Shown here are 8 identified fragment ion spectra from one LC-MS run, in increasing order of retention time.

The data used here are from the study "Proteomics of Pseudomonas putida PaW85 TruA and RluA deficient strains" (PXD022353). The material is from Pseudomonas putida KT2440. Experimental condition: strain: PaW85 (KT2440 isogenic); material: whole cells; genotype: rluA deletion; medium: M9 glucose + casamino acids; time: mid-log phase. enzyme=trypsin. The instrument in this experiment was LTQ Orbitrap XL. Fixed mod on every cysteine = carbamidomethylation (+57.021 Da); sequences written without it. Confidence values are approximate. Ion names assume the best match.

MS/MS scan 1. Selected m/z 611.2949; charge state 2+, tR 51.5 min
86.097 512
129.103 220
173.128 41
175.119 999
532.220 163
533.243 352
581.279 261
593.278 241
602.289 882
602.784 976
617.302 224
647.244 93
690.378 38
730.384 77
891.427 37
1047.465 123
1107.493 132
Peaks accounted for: 86.097 imm(L/I), 175.119 y1, 532.220 b4, 602.289 precursor-H2O++, 602.784 precursor-NH3++, 647.244 b5, 690.378 y5, 1047.465 b8
Best match: MREDDMLRR (90%)
Elemental formula: C47H84N18O16S2 | Bond coverage: 3 of 8 | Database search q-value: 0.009 | Taxon: Pseudomonas putida | Observed mass: 1220.575 Da | Residues whose order the peaks leave open: M1-D4, M6-R8

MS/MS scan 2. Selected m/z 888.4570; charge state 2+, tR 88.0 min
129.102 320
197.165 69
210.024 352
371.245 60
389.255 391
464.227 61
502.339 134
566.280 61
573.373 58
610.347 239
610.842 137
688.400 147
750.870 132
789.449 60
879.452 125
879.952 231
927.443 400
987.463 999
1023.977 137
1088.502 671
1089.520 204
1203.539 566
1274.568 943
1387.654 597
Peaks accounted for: 371.245 b3-H2O, 389.255 b3, 502.339 b4, 573.373 b5, 688.400 b6, 750.870 b13++, 789.449 b7, 879.452 precursor-H2O++, 879.952 precursor-NH3++, 987.463 y8, 1088.502 y9, 1203.539 y10, 1274.568 y11, 1387.654 y12
Best match: KFIIADTPGHEQYTR (90%)
Elemental formula: C80H122N22O24 | Bond coverage: 6 of 14 | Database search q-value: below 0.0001 | Taxon: Pseudomonas putida | Observed mass: 1774.899 Da | Residues whose order the peaks leave open: K1-I3, P8-Y13, T14-R15

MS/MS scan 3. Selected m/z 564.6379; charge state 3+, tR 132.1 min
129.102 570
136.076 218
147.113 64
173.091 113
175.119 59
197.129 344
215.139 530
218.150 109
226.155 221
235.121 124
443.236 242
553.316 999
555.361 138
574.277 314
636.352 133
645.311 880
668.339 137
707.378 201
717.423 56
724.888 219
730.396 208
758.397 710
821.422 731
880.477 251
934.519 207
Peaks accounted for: 136.076 imm(Y), 175.119 y1, 443.236 b4, 574.277 b5, 636.352 y5, 645.311 b6, 707.378 y6, 758.397 b7, 821.422 y7, 934.519 y8
Best match: RASQMAILNANYIAR (99%)
Elemental formula: C72H122N24O21S | Bond coverage: 8 of 14 | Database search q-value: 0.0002 | Taxon: Pseudomonas putida | Observed mass: 1690.892 Da | Residues whose order the peaks leave open: R1-Q4, N11-A14

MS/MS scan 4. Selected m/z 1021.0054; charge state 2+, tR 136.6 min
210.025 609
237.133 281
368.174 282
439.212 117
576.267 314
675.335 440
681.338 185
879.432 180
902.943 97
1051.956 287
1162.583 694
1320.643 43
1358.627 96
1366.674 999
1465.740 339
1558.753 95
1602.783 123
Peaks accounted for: 237.133 b2, 368.174 b3, 439.212 b4, 576.267 b5, 675.335 b6, 681.338 y6, 879.432 b8, 902.943 y17++, 1162.583 y11, 1366.674 y13, 1465.740 y14, 1602.783 y15
Best match: VHMAHVGFPLVGDQTYGGR (90%)
Elemental formula: C91H137N27O25S | Bond coverage: 7 of 18 | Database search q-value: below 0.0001 | Taxon: Pseudomonas putida | Observed mass: 2039.996 Da | Residues whose order the peaks leave open: V1-H2, G7-F8, P9-D13, Q14-R19

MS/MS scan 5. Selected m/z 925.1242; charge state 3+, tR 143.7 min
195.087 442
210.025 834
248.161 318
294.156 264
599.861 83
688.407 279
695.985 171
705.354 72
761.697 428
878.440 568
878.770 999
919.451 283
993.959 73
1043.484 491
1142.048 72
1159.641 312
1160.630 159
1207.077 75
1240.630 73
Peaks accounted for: 195.087 b2, 248.161 y2, 294.156 b3, 688.407 y6, 919.451 precursor-NH3+++, 993.959 b18++, 1043.484 b19++, 1207.077 b22++
Best match: HGVQLIDAAYEAHEEHGEVPVMITK (90%)
Elemental formula: C122H189N33O39S | Bond coverage: 6 of 24 | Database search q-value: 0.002 | Taxon: Pseudomonas putida | Observed mass: 2772.351 Da | Residues whose order the peaks leave open: H1-G2, Q4-E18, P20-M22, T24-K25

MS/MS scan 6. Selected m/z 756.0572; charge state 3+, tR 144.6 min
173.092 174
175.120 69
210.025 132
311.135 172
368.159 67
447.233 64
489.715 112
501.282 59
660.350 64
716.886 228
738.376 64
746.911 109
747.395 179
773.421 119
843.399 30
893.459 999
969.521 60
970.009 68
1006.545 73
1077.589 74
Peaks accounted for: 173.092 a2, 175.120 y1, 311.135 b3-H2O, 368.159 b4-H2O, 447.233 y8++, 501.282 y4, 716.886 y14++, 773.421 y15++, 893.459 y8, 969.521 y19++, 1006.545 y9, 1077.589 y10
Best match: EAQGSTFLGQGIAIPHGTPQTR (90%)
Elemental formula: C98H156N30O32 | Bond coverage: 8 of 21 | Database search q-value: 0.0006 | Taxon: Pseudomonas putida | Observed mass: 2265.150 Da | Residues whose order the peaks leave open: E1-Q3, G4-F7, G9-I12, P15-T18, P19-T21

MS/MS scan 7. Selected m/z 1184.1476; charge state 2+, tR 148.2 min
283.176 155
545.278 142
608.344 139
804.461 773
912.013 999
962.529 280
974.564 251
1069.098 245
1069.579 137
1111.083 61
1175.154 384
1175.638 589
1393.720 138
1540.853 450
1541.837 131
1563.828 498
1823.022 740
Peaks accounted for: 283.176 internal PGK, 545.278 b6, 608.344 y5, 804.461 y7, 912.013 y18++, 962.529 y19++, 974.564 y9, 1069.098 y22++, 1111.083 b23++, 1175.154 precursor-H2O++, 1175.638 precursor-NH3++, 1393.720 b15, 1540.853 y15, 1563.828 b17, 1823.022 y18
Best match: MVGGVTPGKGGTTHLGLPVFNTVK (90%)
Elemental formula: C106H175N29O30S | Bond coverage: 8 of 23 | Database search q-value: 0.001 | Taxon: Pseudomonas putida | Observed mass: 2366.281 Da | Residues whose order the peaks leave open: M1-V2, G3-V5, P7-K9, G10-L15, G16-L17, P18-V19, F20-V23

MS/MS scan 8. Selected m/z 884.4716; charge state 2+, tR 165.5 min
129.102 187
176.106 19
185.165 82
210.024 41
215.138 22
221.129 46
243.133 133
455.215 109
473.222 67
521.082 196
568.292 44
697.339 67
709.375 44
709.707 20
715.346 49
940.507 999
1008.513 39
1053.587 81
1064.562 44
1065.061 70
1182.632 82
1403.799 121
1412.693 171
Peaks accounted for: 129.102 y1-H2O, 215.138 a2, 243.133 b2, 455.215 b4-H2O, 473.222 b4, 568.292 b5-H2O, 697.339 b6-H2O, 715.346 b6, 940.507 y9, 1053.587 y10, 1182.632 y11
Best match: LEETIEIPPLADTAQK (90%)
Elemental formula: C78H130N18O28 | Bond coverage: 5 of 15 | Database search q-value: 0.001 | Taxon: Pseudomonas putida | Observed mass: 1766.929 Da | Residues whose order the peaks leave open: L1-E2, E3-T4, P8-K16